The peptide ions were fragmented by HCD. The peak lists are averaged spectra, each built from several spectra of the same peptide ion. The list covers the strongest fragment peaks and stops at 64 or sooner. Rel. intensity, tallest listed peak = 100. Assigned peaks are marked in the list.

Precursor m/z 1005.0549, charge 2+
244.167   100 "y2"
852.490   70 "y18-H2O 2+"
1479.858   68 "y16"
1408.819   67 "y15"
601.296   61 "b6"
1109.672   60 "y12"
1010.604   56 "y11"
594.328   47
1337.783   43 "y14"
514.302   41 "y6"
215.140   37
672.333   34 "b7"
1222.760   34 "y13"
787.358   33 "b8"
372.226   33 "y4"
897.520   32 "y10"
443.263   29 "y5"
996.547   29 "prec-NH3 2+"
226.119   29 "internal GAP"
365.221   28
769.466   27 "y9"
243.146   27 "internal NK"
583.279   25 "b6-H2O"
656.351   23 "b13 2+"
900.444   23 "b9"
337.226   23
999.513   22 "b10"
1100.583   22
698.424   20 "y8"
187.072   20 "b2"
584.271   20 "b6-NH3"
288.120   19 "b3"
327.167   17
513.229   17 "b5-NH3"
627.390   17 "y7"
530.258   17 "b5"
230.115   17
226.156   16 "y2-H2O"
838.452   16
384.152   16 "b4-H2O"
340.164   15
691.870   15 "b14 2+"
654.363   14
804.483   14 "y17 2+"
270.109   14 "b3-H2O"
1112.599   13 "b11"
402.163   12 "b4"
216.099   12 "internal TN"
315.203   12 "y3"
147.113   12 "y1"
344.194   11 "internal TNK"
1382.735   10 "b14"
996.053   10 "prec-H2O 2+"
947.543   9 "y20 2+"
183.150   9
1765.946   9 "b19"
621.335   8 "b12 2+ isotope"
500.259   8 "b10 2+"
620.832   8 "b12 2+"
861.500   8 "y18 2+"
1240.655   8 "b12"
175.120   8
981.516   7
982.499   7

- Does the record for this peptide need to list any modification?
  The answer is no.

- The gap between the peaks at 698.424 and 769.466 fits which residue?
  Measured gap 71.042 versus residue mass 71.037: a match to alanine (A).

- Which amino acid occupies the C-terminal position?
  Lysine, written K.

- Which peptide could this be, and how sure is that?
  {"DATNKAADIVLQAAIAAGAPK": 0.99}